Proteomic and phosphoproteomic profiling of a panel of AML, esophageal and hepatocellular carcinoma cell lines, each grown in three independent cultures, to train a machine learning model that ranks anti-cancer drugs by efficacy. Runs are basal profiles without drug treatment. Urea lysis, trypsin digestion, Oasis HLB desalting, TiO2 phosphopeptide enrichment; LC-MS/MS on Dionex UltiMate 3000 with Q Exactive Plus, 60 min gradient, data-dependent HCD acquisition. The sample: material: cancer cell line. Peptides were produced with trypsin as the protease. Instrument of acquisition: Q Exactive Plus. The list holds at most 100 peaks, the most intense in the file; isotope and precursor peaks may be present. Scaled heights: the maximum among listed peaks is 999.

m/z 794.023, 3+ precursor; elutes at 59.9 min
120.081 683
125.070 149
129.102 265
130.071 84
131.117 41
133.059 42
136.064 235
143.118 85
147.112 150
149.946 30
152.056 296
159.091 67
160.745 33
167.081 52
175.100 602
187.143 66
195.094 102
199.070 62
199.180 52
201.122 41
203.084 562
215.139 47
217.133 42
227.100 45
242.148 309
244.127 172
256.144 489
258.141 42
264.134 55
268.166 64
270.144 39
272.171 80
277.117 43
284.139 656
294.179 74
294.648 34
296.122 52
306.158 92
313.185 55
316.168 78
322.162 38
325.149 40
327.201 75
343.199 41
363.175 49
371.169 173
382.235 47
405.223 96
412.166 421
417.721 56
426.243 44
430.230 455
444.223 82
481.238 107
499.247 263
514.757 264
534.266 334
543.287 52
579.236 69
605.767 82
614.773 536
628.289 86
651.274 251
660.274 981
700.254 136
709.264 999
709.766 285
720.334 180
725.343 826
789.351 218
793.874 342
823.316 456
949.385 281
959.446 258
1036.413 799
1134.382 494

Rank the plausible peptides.
MAIQVDKFNFESFPES[+79.9663]PGEK [secure, 99%]

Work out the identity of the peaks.
y1 +K = 147.11, y4 +PGE = 430.23, y7 +PES[+79.9663] = 823.32, y7(2+) = 412.17, b2 +MA = 203.08, b3 +I = 316.17, b4 +Q = 444.22, b5 +V = 543.29, y1-H2O = 129.10, y2-H2O = 258.14, y5-H3PO4 = 499.25, y6-H3PO4 = 628.29, y7-H3PO4 = 725.34, y7-H3PO4(2+) = 363.18, y9-H3PO4 = 959.45, int AIQ = 313.19, int VDK = 343.20, imm(F) = 120.08

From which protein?
Trafficking protein particle complex subunit 9 (TRAPPC9, Q96Q05), residues 938 to 957.

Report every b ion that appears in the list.
b2, b3, b4 and b5.

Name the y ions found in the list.
y1, y4 and y7.

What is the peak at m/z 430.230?
You are looking at y4 at m/z 430.230, which corresponds to the last 4 residues (PGEK), charge 1+.